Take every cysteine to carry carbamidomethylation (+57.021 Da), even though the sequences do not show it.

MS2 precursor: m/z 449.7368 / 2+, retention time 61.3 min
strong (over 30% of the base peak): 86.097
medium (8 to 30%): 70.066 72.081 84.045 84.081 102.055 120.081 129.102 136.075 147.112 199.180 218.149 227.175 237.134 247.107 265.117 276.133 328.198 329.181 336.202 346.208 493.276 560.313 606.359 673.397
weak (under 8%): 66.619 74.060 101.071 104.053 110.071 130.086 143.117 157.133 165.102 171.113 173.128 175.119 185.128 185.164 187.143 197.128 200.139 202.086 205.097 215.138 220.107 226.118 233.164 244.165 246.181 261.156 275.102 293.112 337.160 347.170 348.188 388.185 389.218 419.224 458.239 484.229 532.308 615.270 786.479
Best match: EYLFQAK
Estimated probability: 0.99
PTMs: none; Chemical formula: C43H63N9O12; Mass error: -0.6 ppm; Share of listed intensity explained: 59%; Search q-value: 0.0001
Peaks accounted for: [(84.045, "immonium E-18"), (84.081, "immonium K-17"), (86.097, "immonium L/I"), (101.071, "immonium Q"), (102.055, "a1"), (120.081, "immonium F"), (129.102, "y1-18"), (130.086, "y1-17"), (136.075, "immonium Y"), (147.112, "y1"), (200.139, "y2-18"), (218.149, "y2"), (233.164, "int LF-28"), (261.156, "int LF"), (265.117, "a2"), (275.102, "b2-18"), (276.133, "int FQ"), (293.112, "b2"), (328.198, "y3-18"), (329.181, "y3-17"), (346.208, "y3"), (347.170, "int FQA"), (388.185, "b3-18"), (389.218, "int LFQ"), (493.276, "y4"), (606.359, "y5")]

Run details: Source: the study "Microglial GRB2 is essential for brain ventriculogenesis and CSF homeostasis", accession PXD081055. The sample was sourced from Mus musculus. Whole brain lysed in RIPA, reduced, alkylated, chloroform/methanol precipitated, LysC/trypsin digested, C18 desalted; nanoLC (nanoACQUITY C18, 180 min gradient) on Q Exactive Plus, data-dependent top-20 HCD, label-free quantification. Sample details: material: whole brain; genotype: wild type (Grb2 fl/fl control). For digestion, trypsin was used. Fragmentation: HCD; instrument: Q Exactive Plus.